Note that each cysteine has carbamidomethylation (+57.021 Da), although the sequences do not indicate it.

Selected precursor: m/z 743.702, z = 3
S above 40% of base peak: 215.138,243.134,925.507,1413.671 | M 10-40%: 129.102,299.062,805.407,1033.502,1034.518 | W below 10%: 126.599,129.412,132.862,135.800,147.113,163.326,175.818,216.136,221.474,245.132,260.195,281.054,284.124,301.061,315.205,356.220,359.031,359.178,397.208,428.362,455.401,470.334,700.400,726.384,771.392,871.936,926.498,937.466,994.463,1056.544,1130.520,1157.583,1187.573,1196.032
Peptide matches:
  LELMNSKPEGPPMTQAQTEK (prob. 90%)
Formula: C94H157N25O33S2 | Share of listed intensity explained: 57% | Cleavages seen: 8 of 19 | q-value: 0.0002 | Neutral mass: 2228.084 Da
Matched peaks: 129.102 y1-H2O, 147.113 y1, 215.138 a2, 216.136 int(SK), 243.134 b2, 245.132 int(LM), 284.124 int(PEG), 356.220 b3, 359.178 int(LMN), 771.392 y14++, 805.407 y7, 1033.502 y9, 1187.573 y11, 1413.671 y13

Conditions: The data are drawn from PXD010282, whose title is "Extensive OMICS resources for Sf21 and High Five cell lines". Organisms in this study: Spodoptera frugiperda and Trichoplusia ni. Recorded for this sample: strain: High Five; material: cells; extract: tryptic peptides, high pH reversed-phase prefractionated; method: MaxQuant Andromeda peak list, HCD FTMS. Digested with trypsin. Multiply charged fragments may be listed at their singly charged m/z, since the data were charge-deconvoluted.